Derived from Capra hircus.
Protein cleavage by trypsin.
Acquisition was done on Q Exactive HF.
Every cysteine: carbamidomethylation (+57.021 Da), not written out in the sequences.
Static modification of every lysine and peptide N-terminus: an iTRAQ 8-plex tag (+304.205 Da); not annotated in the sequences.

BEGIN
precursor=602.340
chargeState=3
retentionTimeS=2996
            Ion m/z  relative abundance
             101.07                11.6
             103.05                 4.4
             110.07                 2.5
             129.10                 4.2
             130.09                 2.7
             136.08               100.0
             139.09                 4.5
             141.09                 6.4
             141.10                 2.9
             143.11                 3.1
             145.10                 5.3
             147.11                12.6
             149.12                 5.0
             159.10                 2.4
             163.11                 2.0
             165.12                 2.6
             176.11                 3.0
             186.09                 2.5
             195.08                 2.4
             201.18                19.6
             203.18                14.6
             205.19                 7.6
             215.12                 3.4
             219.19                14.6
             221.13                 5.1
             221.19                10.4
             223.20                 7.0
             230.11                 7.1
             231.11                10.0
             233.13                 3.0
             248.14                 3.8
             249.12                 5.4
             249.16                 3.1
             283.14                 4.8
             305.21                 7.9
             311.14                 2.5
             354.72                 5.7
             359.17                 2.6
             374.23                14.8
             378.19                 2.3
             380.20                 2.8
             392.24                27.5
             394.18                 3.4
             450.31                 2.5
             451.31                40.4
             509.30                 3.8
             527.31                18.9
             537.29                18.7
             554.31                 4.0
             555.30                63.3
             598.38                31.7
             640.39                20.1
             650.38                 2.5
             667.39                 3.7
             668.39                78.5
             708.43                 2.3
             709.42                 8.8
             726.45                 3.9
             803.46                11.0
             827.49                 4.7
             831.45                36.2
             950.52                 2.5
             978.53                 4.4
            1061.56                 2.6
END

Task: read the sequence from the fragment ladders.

The neutral mass calculated from the precursor m/z 602.340 and charge 3+ is 1803.998 Da.

Take water plus a proton (19.018) as the start and read the y series from the C-terminus:
y1 451.31: +432.29 = K(+304.21)
y2 598.38: +147.07 = F
y3 726.45: +128.07 = Q
y4 827.49: +101.04 = T
From the last y ion up to MH+: 977.52 = unidentified residues

b series, read from the N-terminus, beginning at a proton (1.007):
b1 392.24: +391.23 = S with the terminal +304.21
b2 555.30: +163.06 = Y
b3 668.39: +113.09 = L/I
b4 831.45: +163.06 = Y
b5 978.53: +147.08 = F

Matched peptide: SYLYFTQFK. Calculated mass: 1804.002 Da. These steps cannot tell L from I.

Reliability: 0.99
Ion assignments:
y1+ +K	451.31
y2+ +F	598.38
y3+ +Q	726.45
y4+ +T	827.49
b1+ +S	392.24
b2+ +Y	555.30
b3+ +L	668.39
b4+ +Y	831.45
b5+ +F	978.53
y3-H2O+	708.43
y3-NH3+	709.42
b2-H2O+	537.29
b3-H2O+	650.38
b6-H2O+	1061.56
a2+	527.31
a3+	640.39
a4+	803.46
a5+	950.52
int(TQ)	230.11
int(FT-H2O)	231.11
int(FT)	249.12
imm. Q	101.07
imm. Y	136.08
cleaved tag	305.21